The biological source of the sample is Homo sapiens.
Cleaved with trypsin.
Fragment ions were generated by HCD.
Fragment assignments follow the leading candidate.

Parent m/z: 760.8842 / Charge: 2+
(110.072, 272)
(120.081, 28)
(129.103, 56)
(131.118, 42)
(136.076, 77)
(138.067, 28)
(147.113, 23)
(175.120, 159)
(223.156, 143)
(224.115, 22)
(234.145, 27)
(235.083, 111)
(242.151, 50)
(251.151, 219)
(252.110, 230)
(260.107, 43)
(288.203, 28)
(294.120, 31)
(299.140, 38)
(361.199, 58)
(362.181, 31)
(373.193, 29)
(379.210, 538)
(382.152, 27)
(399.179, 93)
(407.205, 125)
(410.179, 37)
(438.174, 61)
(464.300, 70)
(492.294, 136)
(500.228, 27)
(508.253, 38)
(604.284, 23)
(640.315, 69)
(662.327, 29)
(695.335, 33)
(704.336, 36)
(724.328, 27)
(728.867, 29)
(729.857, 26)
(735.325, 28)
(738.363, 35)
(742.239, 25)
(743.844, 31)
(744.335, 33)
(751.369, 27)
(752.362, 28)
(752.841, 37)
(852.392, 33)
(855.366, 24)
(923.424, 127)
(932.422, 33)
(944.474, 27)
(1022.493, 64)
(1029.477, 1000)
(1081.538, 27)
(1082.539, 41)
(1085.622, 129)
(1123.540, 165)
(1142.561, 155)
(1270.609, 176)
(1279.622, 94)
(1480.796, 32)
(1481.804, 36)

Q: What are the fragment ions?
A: 175.120 is y1, 604.284 is y4, 932.422 is y7, 1029.477 is y8, 1142.561 is y9, 1279.622 is y10, 640.315 is y10(2+), 242.151 is b2, 379.210 is b3, 492.294 is b4, 695.335 is y11-H2O(2+), 361.199 is b3-H2O, 362.181 is b3-NH3, 464.300 is a4, 223.156 is HL-CO internal, 251.151 is HL internal, 110.072 is Imm-H

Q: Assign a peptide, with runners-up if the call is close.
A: LQHLPAQEQWDR, almost certain

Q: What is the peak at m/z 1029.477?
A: The identity of the m/z 1029.477 peak is y8: the last 8 residues (PAQEQWDR), charge 1+.

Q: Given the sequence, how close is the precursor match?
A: The calculated value is m/z 760.8839, and the resulting error is +0.4 ppm.

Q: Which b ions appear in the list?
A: b2, b3 and b4.

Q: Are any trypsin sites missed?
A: Zero missed sites.